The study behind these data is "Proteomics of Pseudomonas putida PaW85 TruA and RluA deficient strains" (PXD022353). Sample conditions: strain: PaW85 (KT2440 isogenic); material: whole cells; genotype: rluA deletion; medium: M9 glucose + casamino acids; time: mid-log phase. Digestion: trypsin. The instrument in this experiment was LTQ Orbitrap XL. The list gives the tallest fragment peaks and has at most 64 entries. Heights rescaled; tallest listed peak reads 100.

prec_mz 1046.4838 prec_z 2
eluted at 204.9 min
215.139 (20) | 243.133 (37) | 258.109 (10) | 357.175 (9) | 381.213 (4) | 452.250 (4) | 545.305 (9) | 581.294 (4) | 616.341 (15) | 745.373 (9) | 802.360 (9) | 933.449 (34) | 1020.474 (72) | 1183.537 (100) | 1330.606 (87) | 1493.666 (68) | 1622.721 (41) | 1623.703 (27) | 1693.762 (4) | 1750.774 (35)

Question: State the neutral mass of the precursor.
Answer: Take the m/z, subtract 1.00728, multiply what remains by 2, and you get 2090.953 Da.

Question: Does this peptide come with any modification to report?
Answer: No reportable modification.

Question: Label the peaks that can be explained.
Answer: 545.305 = y5 | 616.341 = y6 +A | 745.373 = y7 +E | 933.449 = y9 +GM | 1020.474 = y10 +S | 1183.537 = y11 +Y | 1330.606 = y12 +F | 1493.666 = y13 +Y | 1622.721 = y14 +E | 1693.762 = y15 +A | 1750.774 = y16 +G | 243.133 = b2 +EL | 381.213 = b4-H2O | 452.250 = b5-H2O | 581.294 = b6-H2O | 215.139 = a2 | 258.109 = int. GAE | 357.175 = int. VGAE

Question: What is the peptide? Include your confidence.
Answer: ELVGAEYFYSGMEAGELAR (confidence 99%)

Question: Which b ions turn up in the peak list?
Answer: b2.